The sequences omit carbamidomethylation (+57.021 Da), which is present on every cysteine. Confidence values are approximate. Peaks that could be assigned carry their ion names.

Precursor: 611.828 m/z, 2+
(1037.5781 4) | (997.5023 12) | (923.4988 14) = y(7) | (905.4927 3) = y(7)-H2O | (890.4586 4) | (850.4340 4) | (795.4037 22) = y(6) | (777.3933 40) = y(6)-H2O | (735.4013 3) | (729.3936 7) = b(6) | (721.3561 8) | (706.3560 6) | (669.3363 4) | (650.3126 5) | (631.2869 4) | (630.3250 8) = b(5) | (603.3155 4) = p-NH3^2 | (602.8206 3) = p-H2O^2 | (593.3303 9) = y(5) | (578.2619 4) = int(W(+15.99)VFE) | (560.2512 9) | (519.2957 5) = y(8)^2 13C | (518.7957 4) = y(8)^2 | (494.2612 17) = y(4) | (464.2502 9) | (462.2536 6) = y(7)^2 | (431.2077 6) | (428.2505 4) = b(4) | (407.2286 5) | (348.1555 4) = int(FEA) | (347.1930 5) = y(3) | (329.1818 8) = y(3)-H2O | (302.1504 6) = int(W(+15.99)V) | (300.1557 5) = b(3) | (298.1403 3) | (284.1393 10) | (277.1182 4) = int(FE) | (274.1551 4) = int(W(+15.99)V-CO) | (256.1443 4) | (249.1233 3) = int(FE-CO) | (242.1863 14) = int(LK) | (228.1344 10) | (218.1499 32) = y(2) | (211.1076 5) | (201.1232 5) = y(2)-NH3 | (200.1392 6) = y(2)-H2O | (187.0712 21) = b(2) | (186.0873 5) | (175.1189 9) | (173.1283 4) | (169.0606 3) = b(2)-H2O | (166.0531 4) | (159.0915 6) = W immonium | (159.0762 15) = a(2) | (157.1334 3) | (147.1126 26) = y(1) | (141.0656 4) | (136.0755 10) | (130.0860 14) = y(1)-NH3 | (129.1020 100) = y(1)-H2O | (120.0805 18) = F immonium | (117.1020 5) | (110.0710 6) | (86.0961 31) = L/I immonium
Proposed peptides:
- DALKW(+15.99)VFEAK: probable, 90%
Chemical formula: C58H87N13O16
Cleavages seen: 8 of 9
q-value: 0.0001

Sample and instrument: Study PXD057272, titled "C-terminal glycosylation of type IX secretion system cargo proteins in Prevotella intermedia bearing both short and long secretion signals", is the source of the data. Organism of origin: Prevotella intermedia ATCC 25611 = DSM 20706. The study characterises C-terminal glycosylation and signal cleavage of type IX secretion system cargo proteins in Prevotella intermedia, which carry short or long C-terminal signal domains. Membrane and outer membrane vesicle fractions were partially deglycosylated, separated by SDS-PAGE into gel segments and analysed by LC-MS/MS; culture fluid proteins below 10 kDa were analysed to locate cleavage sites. Sample details: strain: ATCC 25611; medium: brain-heart infusion and tryptic soy broth with hemin, vitamin K and cysteine; time: 24 h growth. Digest: trypsin. The mass spectrometer used for acquisition was Orbitrap Fusion Lumos.